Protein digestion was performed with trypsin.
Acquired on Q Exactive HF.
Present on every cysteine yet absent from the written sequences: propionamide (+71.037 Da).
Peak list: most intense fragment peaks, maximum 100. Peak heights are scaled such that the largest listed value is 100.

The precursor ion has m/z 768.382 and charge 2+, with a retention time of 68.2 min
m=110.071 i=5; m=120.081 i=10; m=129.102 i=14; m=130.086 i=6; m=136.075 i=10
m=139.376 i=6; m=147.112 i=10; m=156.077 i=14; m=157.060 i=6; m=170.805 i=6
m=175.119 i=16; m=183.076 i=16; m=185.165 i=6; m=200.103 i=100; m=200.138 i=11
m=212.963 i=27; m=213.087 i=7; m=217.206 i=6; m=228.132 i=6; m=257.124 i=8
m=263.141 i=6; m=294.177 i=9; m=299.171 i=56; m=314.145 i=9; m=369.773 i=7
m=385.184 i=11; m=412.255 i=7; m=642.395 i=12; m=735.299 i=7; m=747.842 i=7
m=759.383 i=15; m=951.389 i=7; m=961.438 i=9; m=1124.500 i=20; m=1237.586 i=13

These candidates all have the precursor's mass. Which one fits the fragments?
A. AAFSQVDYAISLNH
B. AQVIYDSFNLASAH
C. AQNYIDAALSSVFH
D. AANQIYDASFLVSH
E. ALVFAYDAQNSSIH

Option B: AQVIYDSFNLASAH. Matching b and y ions: 1 for A, 10 for B, 3 for C, 3 for D and 1 for E.

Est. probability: 99%
Fragment annotation: 156.077 [y1]; 314.145 [y3]; 385.184 [y4]; 759.383 [y7]; 961.438 [y9]; 1124.500 [y10]; 1237.586 [y11]; 200.103 [b2]; 299.171 [b3]; 412.255 [b4]; 183.076 [b2-NH3]; 200.138 [int. QV-CO]; 228.132 [int. QV]; 110.071 [immonium H]; 120.081 [immonium F]; 136.075 [immonium Y]